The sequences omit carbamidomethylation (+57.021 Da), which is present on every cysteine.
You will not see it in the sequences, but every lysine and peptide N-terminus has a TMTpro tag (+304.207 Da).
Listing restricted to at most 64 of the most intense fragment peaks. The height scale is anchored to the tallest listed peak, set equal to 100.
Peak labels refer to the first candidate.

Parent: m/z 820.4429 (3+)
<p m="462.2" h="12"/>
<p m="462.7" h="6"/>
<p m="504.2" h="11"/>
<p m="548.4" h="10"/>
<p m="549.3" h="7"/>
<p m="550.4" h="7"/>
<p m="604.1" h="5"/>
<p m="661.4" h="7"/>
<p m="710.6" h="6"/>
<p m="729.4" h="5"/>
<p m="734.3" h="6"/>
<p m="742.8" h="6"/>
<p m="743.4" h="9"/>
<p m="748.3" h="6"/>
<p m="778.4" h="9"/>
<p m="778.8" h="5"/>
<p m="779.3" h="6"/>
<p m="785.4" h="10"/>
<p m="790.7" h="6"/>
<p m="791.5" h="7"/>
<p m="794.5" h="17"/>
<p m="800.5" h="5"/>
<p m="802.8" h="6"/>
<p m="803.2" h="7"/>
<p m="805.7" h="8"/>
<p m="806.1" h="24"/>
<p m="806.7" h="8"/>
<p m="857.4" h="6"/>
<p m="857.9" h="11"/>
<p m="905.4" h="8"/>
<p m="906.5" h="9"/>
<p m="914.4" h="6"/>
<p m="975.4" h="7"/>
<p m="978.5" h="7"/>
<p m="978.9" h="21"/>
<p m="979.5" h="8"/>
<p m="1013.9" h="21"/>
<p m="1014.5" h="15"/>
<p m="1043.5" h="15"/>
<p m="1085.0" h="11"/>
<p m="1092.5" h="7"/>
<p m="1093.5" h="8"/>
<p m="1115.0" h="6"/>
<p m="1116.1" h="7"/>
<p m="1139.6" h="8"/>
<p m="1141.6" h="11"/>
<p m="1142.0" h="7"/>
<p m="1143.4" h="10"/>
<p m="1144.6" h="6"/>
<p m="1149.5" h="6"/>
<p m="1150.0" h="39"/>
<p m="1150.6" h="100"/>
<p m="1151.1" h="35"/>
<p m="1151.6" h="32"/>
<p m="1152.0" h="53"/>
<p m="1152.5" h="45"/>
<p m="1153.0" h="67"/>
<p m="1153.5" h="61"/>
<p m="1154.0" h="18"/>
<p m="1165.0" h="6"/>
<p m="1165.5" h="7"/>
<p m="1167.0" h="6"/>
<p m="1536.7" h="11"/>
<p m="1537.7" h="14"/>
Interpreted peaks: 462.2 -> b5++; 504.2 -> y4; 661.4 -> b9++; 729.4 -> y6-NH3; 743.4 -> b10++; 778.4 -> b11++; 857.9 -> b13++; 906.5 -> b5-NH3; 975.4 -> y9; 978.9 -> b15++; 1013.9 -> y18++; 1043.5 -> b16++; 1085.0 -> b17-H2O++ or b17-NH3++; 1093.5 -> b17++; 1143.4 -> b18++; 1536.7 -> y14
Ranking:
* ELGYRPVTTYAASLEETVR (confidence 99%)
Modified residues: only the fixed ones | Formula: C103[13C]7H176N26[15N]2O35 | Error: +1.6 ppm | Share of listed intensity explained: 19% | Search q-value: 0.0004 | Neutral mass: 2458.307 Da | Residues the ladder does not order: L2-R5, P6-T9, A12-S13, L14-E15

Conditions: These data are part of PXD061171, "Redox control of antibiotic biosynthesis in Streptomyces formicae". The sample derives from Streptomyces formicae. Recorded for this sample: material: whole-cell biomass; medium: SFM agar; time: 5 days growth. Digestion of the proteins employed trypsin. These are CID spectra acquired on Orbitrap Eclipse. Fragments were measured at unit resolution, so match them within 0.5 m/z.